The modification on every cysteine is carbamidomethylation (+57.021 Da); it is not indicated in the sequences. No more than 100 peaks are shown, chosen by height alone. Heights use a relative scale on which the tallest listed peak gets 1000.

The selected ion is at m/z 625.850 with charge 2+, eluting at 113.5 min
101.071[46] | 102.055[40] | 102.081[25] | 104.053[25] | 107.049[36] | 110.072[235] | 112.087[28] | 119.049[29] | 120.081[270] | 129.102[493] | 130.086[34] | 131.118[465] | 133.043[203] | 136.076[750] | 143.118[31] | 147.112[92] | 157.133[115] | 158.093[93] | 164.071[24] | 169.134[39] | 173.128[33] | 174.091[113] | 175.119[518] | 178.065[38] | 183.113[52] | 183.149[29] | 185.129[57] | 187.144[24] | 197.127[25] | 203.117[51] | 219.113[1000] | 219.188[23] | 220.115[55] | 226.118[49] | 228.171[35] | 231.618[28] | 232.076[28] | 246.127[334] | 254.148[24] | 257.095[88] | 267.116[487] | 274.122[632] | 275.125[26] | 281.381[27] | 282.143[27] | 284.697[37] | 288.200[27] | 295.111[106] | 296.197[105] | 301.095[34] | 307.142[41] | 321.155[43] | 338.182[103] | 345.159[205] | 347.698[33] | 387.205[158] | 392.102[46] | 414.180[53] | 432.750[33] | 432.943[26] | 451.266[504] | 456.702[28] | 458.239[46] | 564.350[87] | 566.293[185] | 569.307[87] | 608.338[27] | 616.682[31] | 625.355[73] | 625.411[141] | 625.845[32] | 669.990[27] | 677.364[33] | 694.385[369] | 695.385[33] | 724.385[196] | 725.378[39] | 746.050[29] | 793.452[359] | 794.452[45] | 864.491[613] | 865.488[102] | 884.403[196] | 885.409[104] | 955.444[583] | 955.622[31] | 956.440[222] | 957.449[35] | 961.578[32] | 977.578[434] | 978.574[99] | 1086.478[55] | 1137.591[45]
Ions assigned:
ion	m/z
imm. Y	136.076
b2	274.122
y7	864.491
y1	175.119
y3	451.266
y8	977.578
y5	694.385
y6	793.452
a2	246.127
internal CLA	345.159
imm. C(cam)	133.043
y4	566.293
b3	387.205
internal LA-CO	157.133
y7 iso1	865.488
y8 iso1	978.574
y1-NH3	158.093
y9^2	569.307
internal LA	185.129
b4	458.239
y6 iso1	794.452
internal VK	228.171
y5^2	347.698
y7^2	432.750
y5 iso1	695.385
y5-NH3	677.364
p^2	625.845
imm. R-NH3	112.087
y2	288.200
b2 iso1	275.125
Candidate: LCLAVKDYIR (very high, 99%)
Molecular formula: C56H95N15O15S
Theoretical neutral mass: 1249.6853 Da
Protein: 26S proteasome non-ATPase regulatory subunit 12 (PSMD12, O00232)
Species: Homo sapiens
Stretches of unproven order: none

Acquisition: Organism: Homo sapiens. Experimental condition: material: peripheral blood mononuclear cells; treatment: inflammatory stimulation; extract: cytoplasmic protein fraction; method: Q Exactive, shotgun LC-MS/MS. Peptides were generated by digestion with trypsin. Peptide fragmentation: HCD.